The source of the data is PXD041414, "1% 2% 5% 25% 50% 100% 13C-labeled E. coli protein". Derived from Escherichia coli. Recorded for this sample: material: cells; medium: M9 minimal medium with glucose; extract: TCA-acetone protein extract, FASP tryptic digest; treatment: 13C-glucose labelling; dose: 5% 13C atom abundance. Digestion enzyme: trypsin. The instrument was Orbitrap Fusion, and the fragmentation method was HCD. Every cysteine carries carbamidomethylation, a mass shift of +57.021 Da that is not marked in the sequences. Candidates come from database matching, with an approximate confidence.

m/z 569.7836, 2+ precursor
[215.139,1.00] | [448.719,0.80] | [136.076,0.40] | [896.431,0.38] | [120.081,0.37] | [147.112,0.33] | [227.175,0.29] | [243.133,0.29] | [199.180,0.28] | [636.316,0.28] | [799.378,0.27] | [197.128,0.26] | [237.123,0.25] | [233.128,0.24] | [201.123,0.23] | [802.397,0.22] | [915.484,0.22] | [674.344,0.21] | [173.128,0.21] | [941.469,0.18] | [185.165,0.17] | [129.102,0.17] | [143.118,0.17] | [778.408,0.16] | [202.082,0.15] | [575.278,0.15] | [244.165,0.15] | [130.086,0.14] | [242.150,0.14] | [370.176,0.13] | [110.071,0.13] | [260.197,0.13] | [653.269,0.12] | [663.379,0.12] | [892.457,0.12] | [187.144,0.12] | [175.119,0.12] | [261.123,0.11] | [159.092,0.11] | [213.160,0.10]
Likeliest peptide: ELPYMNFPK, probability 0.99
Mods: none
Theoretical neutral mass: 1137.5529 Da
Matched intensity: 54%
Bond coverage: 5 of 8
Protein: Phosphoenolpyruvate-protein phosphotransferase (ptsI, P08839)
Residues: 341-349
Residues whose order the peaks leave open: E1-L2, M5-F7
Explained peaks:
mz,ion
120.081,F immonium
129.102,y1-H2O
130.086,y1-NH3
136.076,Y immonium
147.112,y1
215.139,a2
233.128,int PY-CO
243.133,b2
244.165,y2
261.123,int PY
448.719,y7²⁺
636.316,y5
653.269,int PYMNF
799.378,y6
896.431,y7